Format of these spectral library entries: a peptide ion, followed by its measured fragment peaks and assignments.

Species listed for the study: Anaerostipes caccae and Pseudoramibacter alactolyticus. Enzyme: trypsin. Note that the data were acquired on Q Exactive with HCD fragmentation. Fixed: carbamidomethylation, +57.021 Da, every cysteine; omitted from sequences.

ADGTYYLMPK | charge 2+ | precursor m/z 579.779
84.04 (rel. 15)
84.08 (rel. 31) <K-NH3 immonium>
86.10 (rel. 100) <L/I immonium>
101.07 (rel. 17)
102.06 (rel. 9)
110.07 (rel. 17)
115.09 (rel. 10)
120.08 (rel. 17)
129.10 (rel. 40) <y1-H2O>
130.09 (rel. 12) <y1-NH3>
136.08 (rel. 34) <Y immonium>
141.07 (rel. 36)
143.12 (rel. 18)
147.11 (rel. 27) <y1>
152.07 (rel. 14)
155.08 (rel. 8)
159.08 (rel. 40) <a2>
171.11 (rel. 9)
173.13 (rel. 9)
175.12 (rel. 9)
185.16 (rel. 11)
187.07 (rel. 36) <b2>
187.14 (rel. 36)
201.12 (rel. 10)
215.14 (rel. 14)
226.15 (rel. 14) <y2-H2O>
228.10 (rel. 11)
244.09 (rel. 9) <b3>
244.17 (rel. 92) <y2>
281.12 (rel. 9)
299.14 (rel. 16)
327.13 (rel. 23) <b4-H2O>
358.20 (rel. 10)
375.20 (rel. 22) <y3>
440.21 (rel. 14) <int(YYL)>
488.29 (rel. 10) <y4>
651.36 (rel. 23) <y5>
814.42 (rel. 21) <y6>
816.49 (rel. 16)
972.48 (rel. 18) <y8>
P(correct): 0.99

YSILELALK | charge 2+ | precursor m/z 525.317
84.04 (rel. 6) <E-H2O immonium>
84.08 (rel. 11) <K-NH3 immonium>
86.10 (rel. 87) <L/I immonium>
89.06 (rel. 4)
97.07 (rel. 5)
102.06 (rel. 5) <E immonium>
110.07 (rel. 4)
116.07 (rel. 9)
119.05 (rel. 5)
120.08 (rel. 4)
129.10 (rel. 15) <y1-H2O>
130.09 (rel. 5) <y1-NH3>
136.07 (rel. 5)
136.08 (rel. 100) <Y immonium>
143.12 (rel. 12)
147.11 (rel. 15) <y1>
173.13 (rel. 8) <int(SI-CO)>
178.09 (rel. 7)
199.18 (rel. 5)
201.12 (rel. 8) <int(SI)>
223.11 (rel. 26) <a2>
227.10 (rel. 7)
233.09 (rel. 4) <b2-H2O>
243.13 (rel. 5) <int(LE)>
251.10 (rel. 16) <b2>
253.19 (rel. 22)
260.20 (rel. 9) <y2>
314.17 (rel. 6) <int(ELA)>
331.23 (rel. 8) <y3>
346.18 (rel. 5) <b3-H2O>
356.22 (rel. 9) <int(ILE)>
427.26 (rel. 12) <int(LELA)>
444.32 (rel. 10) <y4>
540.34 (rel. 6)
573.36 (rel. 12) <y5>
606.99 (rel. 4)
609.36 (rel. 5)
686.44 (rel. 24) <y6>
799.52 (rel. 13) <y7>
886.56 (rel. 16) <y8>
P(correct): 0.99

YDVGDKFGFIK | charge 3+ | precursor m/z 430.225
89.06 (rel. 2)
91.05 (rel. 9)
98.07 (rel. 3)
101.07 (rel. 3)
102.06 (rel. 2)
104.05 (rel. 5)
110.07 (rel. 3)
114.07 (rel. 5)
119.05 (rel. 11)
120.08 (rel. 15) <F immonium>
129.10 (rel. 31) <y1-H2O>
130.09 (rel. 17) <y1-NH3>
133.09 (rel. 4)
136.08 (rel. 100) <Y immonium>
147.04 (rel. 6)
147.11 (rel. 20) <y1>
169.09 (rel. 2)
187.11 (rel. 25) <int(DV-CO)>
207.11 (rel. 3)
215.10 (rel. 2) <int(DV)>
233.09 (rel. 8)
251.10 (rel. 9) <a2>
258.15 (rel. 2)
260.20 (rel. 5) <y2>
272.12 (rel. 2) <int(DVG)>
279.10 (rel. 8) <b2>
283.14 (rel. 4)
352.17 (rel. 5) <int(FGF)>
456.25 (rel. 12) <y8^2>
464.29 (rel. 8) <y4>
505.79 (rel. 7) <y9^2>
563.30 (rel. 6) <y10^2>
563.80 (rel. 3)
611.35 (rel. 10) <y5>
652.31 (rel. 5)
739.45 (rel. 3) <y6>
751.37 (rel. 3)
765.39 (rel. 4)
854.47 (rel. 3) <y7>
911.50 (rel. 12) <y8>
P(correct): 0.99

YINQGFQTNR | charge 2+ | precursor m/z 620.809
86.10 (rel. 55) <L/I immonium>
87.06 (rel. 7) <N immonium>
88.04 (rel. 6)
110.07 (rel. 7)
128.08 (rel. 8)
129.10 (rel. 29)
132.08 (rel. 14)
136.08 (rel. 100) <Y immonium>
175.12 (rel. 12) <y1>
204.14 (rel. 9)
226.08 (rel. 8)
226.16 (rel. 7)
228.13 (rel. 6) <int(IN)>
243.11 (rel. 16) <int(NQ)>
244.09 (rel. 5)
249.16 (rel. 93) <a2>
277.15 (rel. 19) <b2>
289.16 (rel. 7) <y2>
390.21 (rel. 13) <y3>
391.20 (rel. 8) <b3>
447.22 (rel. 7)
465.21 (rel. 5)
501.24 (rel. 6) <b4-H2O>
518.27 (rel. 16) <y4>
571.31 (rel. 15)
665.34 (rel. 24) <y5>
673.36 (rel. 6)
722.36 (rel. 74) <y6>
787.43 (rel. 6)
833.38 (rel. 7)
850.42 (rel. 19) <y7>
851.41 (rel. 6) <b7>
916.45 (rel. 8)
930.39 (rel. 5)
947.43 (rel. 16) <y8-NH3>
964.46 (rel. 87) <y8>
975.41 (rel. 5)
1044.55 (rel. 9)
1077.53 (rel. 6) <y9>
1088.50 (rel. 8)
P(correct): 0.99